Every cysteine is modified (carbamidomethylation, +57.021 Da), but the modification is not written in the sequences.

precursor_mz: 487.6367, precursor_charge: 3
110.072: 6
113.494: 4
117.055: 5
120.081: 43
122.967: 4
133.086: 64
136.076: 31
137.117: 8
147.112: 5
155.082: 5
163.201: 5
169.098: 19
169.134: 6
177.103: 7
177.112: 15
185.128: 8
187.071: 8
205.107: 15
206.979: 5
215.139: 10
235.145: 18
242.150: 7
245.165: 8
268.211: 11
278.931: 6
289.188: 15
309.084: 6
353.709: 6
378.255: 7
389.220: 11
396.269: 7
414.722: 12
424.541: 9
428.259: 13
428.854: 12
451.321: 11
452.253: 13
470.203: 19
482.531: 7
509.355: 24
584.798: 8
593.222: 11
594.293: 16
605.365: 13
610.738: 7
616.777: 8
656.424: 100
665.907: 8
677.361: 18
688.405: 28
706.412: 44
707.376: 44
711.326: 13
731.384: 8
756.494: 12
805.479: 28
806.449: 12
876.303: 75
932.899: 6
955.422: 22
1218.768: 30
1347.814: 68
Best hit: IER(+10.01)PVTVFLQLK(+8.01) (confidence 0.99)
PTMs: a heavy SILAC label on R3 and a heavy SILAC label on K12; Formula: C56[13C]12H115N11[15N]6O17; Monoisotopic mass: 1459.8882 Da; Precursor error: +0.1 ppm; Intensity explained: 40%; Backbone bonds with an ion: 8 of 11; Protein match: Nuclear factor NF-kappa-B p100 subunit (NFKB2, Q00653); Residues: 299-310; Order not fixed by the main ion series: R3-V5, L11-K12
Peak assignments: 120.081 is imm(F), 137.117 is y1-H2O, 215.139 is a2, 268.211 is y2, 353.709 is b6²⁺, 389.220 is FLQ internal, 396.269 is y3, 509.355 is y4, 605.365 is b5, 656.424 is y5, 688.405 is b6-H2O, 706.412 is b6, 805.479 is b7, 1218.768 is y10, 1347.814 is y11

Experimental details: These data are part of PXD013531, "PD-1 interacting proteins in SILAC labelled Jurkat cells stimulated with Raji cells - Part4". Source species: Homo sapiens. Recorded for this sample: strain: Jurkat T cells with heavy-labelled Raji B cells; material: PD-1-OST affinity-purified complexes from cell lysate; extract: Strep-Tactin affinity purification. The proteins underwent trypsin digestion. MS used: Orbitrap Fusion Lumos. The peak lists were processed by MaxQuant, which moves fragments of known charge to their 1+ m/z.